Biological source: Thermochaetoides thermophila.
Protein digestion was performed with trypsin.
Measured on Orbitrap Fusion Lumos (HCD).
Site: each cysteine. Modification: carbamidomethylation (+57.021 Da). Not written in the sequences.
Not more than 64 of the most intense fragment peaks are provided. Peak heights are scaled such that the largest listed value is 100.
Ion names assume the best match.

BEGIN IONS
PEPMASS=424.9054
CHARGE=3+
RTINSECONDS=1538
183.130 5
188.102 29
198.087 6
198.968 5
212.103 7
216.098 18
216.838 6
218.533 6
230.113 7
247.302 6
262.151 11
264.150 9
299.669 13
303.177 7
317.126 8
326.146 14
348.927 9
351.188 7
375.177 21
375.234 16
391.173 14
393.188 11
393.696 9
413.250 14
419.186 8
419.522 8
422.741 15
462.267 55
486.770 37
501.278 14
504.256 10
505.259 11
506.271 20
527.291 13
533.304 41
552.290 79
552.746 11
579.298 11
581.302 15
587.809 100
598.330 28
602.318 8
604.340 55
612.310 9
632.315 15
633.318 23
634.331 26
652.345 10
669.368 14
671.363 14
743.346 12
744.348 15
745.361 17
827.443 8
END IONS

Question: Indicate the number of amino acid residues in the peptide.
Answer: The peptide has 13 residues.

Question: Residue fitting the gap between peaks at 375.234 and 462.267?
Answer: The interval measures 87.033 and matches serine (S), residue mass 87.032.

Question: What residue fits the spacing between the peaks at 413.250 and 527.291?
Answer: The step is 114.041; asparagine (N) has residue mass 114.043 and matches it.

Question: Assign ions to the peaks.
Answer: AAS-H2O internal = 212.103 | AAS internal = 230.113 | y2 = 262.151 | b5²⁺ = 264.150 | b6²⁺ = 299.669 | y3 = 375.234 | b4 = 413.250 | y4 = 462.267 | b5 = 527.291 | y5 = 533.304 | b6-NH3 = 581.302 | b6 = 598.330 | y6 = 604.340 | b7-NH3 = 652.345 | b7 = 669.368

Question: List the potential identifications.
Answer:
* KGNLNAAAASLSR (99%)